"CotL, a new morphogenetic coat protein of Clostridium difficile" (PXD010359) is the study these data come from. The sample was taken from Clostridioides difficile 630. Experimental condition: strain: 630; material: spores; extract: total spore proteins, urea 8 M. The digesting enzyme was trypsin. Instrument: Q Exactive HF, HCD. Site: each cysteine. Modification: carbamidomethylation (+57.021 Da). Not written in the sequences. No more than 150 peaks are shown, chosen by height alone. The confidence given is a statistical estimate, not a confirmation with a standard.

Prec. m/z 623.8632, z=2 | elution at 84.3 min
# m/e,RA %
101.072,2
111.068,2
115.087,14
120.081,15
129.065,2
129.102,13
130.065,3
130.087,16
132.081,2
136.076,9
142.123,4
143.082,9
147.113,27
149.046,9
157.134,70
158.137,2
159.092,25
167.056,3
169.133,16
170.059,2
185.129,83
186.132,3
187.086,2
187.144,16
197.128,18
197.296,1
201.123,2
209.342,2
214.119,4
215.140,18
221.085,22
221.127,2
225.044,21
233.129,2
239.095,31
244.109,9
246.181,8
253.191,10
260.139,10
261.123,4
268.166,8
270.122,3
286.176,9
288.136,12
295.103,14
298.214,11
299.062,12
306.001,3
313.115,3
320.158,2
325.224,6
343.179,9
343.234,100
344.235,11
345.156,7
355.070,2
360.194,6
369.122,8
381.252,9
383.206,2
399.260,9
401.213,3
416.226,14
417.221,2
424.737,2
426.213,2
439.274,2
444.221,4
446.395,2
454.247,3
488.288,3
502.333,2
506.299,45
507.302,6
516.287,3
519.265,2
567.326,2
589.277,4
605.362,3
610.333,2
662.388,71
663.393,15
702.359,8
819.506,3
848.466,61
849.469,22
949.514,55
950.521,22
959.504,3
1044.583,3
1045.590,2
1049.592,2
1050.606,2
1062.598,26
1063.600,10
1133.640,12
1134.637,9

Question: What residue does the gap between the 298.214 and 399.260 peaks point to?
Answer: The residue matching the gap of 101.046 is threonine (T), residue mass 101.048.

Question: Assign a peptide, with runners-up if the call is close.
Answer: LALTWGVYPVK [99%]

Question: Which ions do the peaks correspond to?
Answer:
129.102 → y1-H2O
130.087 → y1-NH3
136.076 → Y immonium
147.113 → y1
157.134 → a2
158.137 → a2 M+1
159.092 → W immonium
169.133 → internal PV-CO
185.129 → b2
186.132 → b2 M+1
187.144 → internal LT-CO
197.128 → internal PV
215.140 → internal LT
233.129 → internal YP-CO
244.109 → internal WG
246.181 → y2
260.139 → internal TW-CO
261.123 → internal YP
268.166 → internal ALT-H2O
270.122 → internal TW-H2O
286.176 → internal ALT
288.136 → internal TW
298.214 → b3
320.158 → internal GVY
325.224 → y3-H2O
343.179 → internal WGV
343.234 → y3
344.235 → y3 M+1
345.156 → internal TWG
360.194 → internal VYP
381.252 → b4-H2O
399.260 → b4
416.226 → y7-NH3++
424.737 → y7++
444.221 → internal TWGV
488.288 → y4-H2O
506.299 → y4
507.302 → y4 M+1
567.326 → y10++
605.362 → y5
662.388 → y6
663.393 → y6 M+1
848.466 → y7
849.469 → y7 M+1
949.514 → y8
950.521 → y8 M+1
1044.583 → y9-H2O
1045.590 → y9-H2O M+1
1062.598 → y9
1063.600 → y9 M+1
1133.640 → y10
1134.637 → y10 M+1

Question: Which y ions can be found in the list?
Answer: y1, y2, y3, y4, y5, y6, y7, y8, y9 and y10.